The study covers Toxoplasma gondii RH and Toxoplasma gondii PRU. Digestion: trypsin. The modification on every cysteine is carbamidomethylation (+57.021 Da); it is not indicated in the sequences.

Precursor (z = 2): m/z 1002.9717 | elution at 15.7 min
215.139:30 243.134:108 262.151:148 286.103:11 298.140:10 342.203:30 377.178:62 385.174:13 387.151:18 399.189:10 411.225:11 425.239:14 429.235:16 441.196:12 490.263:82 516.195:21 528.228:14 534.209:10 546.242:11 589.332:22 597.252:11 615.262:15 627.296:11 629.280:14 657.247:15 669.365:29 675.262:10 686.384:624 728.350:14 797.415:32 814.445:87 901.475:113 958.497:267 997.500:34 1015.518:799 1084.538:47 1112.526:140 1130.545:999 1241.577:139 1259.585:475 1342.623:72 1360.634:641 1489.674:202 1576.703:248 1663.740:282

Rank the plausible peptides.
#1 LEVSSETEN(+0.98)GGSQPVLDSR, very high

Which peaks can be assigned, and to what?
{"215.14": "a(2)", "243.13": "b(2)", "262.15": "y(2)", "342.20": "b(3)", "377.18": "y(3)", "411.23": "b(4)-H2O", "425.24": "int. PVLD", "429.24": "b(4)", "490.26": "y(4)", "589.33": "y(5)", "627.30": "b(6)-H2O", "686.38": "y(6)", "728.35": "b(7)-H2O", "797.42": "y(7)-NH3", "814.45": "y(7)", "901.48": "y(8)", "958.50": "y(9)", "997.50": "y(10)-H2O", "1015.52": "y(10)", "1112.53": "y(11)-H2O", "1130.55": "y(11)", "1241.58": "y(12)-H2O", "1259.59": "y(12)", "1342.62": "y(13)-H2O", "1360.63": "y(13)", "1489.67": "y(14)", "1576.70": "y(15)", "1663.74": "y(16)"}

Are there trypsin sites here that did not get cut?
Count: 0.